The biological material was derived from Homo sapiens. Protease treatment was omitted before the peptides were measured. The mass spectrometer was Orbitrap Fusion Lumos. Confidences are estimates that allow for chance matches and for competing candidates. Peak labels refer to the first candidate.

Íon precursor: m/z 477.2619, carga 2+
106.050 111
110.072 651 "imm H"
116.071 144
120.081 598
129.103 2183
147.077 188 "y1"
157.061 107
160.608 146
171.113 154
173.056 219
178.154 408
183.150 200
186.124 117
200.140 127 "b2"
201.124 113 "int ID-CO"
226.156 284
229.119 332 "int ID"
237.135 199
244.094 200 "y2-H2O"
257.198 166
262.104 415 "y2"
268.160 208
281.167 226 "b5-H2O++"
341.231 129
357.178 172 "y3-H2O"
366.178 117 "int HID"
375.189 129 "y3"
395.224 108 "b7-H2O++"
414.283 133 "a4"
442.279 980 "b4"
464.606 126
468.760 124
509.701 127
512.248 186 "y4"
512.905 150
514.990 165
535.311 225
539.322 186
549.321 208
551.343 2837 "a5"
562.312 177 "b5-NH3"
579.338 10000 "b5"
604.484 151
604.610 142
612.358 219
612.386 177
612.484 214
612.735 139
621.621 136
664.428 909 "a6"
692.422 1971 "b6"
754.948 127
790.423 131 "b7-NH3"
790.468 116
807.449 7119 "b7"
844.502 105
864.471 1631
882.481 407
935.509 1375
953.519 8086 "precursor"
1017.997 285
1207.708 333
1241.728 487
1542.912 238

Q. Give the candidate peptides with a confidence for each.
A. KANKHIDQ
Posterior probability: 98%

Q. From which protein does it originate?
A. Guanylyl cyclase-activating protein 3 (GUCA1C, O95843), residues 52 to 59.